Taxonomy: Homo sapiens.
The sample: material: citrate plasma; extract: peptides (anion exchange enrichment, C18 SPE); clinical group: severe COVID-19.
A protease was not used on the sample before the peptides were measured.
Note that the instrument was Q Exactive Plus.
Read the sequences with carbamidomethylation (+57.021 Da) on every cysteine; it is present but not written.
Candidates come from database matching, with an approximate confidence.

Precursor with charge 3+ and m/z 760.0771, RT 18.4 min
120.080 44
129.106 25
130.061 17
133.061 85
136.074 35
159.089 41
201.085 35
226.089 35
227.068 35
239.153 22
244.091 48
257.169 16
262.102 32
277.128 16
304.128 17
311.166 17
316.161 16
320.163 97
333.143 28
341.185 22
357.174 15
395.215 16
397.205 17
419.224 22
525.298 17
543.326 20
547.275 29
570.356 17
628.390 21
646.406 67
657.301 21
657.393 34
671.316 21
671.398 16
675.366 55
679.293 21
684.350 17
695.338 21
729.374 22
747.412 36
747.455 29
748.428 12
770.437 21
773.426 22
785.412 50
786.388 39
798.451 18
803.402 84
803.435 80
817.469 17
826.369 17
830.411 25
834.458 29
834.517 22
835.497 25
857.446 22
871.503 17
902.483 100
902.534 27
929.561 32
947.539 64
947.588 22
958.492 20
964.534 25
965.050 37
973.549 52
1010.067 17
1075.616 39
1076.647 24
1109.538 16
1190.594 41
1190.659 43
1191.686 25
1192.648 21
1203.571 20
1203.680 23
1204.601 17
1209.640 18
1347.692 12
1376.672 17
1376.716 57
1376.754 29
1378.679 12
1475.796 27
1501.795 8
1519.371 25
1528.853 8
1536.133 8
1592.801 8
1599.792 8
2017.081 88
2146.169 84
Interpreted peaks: 133.061 is y1 +N; 262.102 is y2 +E; 333.143 is y3 +A; 547.275 is y5 +TI; 675.366 is y6 +K; 803.435 is y7 +Q; 902.483 is y8 +V; 1203.571 is y10 +DW; 320.163 is b3 +GVY; 419.224 is b4 +V; 646.406 is b6 +KV; 747.455 is b7 +T; 834.458 is b8 +S; 947.539 is b9 +I; 1075.616 is b10 +Q; 1190.659 is b11 +D; 1376.716 is b12 +W; 1475.796 is b13 +V; 973.549 is b17(2+); 2017.081 is b18 +A; 2146.169 is b19 +E; 244.091 is y2-H2O; 785.412 is y7-H2O; 786.388 is y7-NH3; 628.390 is b6-H2O; 817.469 is b8-NH3; 929.561 is b9-H2O; 729.374 is b13-H2O(2+); 857.446 is b15-H2O(2+); 964.534 is b17-H2O(2+); 965.050 is b17-NH3(2+); 129.106 is a2; 201.085 is internal AE; 357.174 is internal IQD; 136.074 is imm(Y); 159.089 is imm(W)
ID: GVYVKVTSIQDWVQKTIAEN (confident)
Modified residues: none
Calculated monoisotopic mass: 2277.2005 Da
Explained intensity: 57%
Species: Homo sapiens
Precursor neutral mass: 2277.209 Da